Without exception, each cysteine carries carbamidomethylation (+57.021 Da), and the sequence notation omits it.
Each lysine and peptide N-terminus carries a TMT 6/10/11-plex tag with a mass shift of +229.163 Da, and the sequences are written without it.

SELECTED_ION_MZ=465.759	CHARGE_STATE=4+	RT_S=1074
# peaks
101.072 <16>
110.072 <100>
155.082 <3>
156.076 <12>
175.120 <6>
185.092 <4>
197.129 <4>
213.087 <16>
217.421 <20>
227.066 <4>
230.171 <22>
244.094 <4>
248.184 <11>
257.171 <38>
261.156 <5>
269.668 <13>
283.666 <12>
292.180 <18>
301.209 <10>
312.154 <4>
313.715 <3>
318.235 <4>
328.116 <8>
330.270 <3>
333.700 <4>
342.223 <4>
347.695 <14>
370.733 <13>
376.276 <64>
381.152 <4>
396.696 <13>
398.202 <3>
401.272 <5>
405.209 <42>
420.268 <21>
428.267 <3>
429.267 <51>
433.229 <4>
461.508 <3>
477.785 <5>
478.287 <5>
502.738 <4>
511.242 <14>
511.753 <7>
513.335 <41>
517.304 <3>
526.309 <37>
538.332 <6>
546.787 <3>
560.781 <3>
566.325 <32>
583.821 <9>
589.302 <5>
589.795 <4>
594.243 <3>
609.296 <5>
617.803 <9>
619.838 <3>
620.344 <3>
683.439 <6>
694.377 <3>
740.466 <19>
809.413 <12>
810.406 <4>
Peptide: AQHQDPDVGGLHK, firm, 99%
Calculated monoisotopic mass: 1859.0055 Da; Share of listed intensity explained: 83%; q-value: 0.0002; From protein: DnaJ heat shock protein family (Hsp40) member B2 (Dnajb2, A0A8I6A3U5); Residues: 289-301; Organism: Rattus norvegicus; Observed mass: 1859.007 Da; Residues whose order the peaks leave open: none
Interpreted peaks: y1 = 376.28; y2 = 513.34; y2^2 = 257.17; y3^2 = 313.72; y4 = 683.44; y4^2 = 342.22; y5 = 740.47; y5^2 = 370.73; y6^2 = 420.27; y7^2 = 477.79; y8^2 = 526.31; y9^2 = 583.82; b1 = 301.21; b2 = 429.27; b3 = 566.33; b3^2 = 283.67; b4 = 694.38; b4^2 = 347.70; b5 = 809.41; b5^2 = 405.21; b7^2 = 511.24; b8^2 = 560.78; b9^2 = 589.30; b10^2 = 617.80; y8-H2O^2 = 517.30; b5-NH3^2 = 396.70; b7-NH3^2 = 502.74; b10-NH3^2 = 609.30; a2 = 401.27; a3 = 538.33; precursor-NH3^4 = 461.51; int. DP-CO = 185.09; int. DP = 213.09; int. QD = 244.09; int. PDV = 312.15; int. DPD = 328.12; int. HQD = 381.15; imm(Q) = 101.07; imm(H) = 110.07; tag ion = 230.17; y7^2+i = 478.29

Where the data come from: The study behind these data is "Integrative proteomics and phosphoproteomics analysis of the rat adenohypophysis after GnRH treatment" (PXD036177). The sample is from Rattus norvegicus. Recorded for this sample: material: adenohypophysis; multiplexed conditions: negative control and GnRH (gonadorelin) treated. The peptides come from proteins digested with trypsin. Fragmentation was carried out by HCD, with Q Exactive HF as the instrument.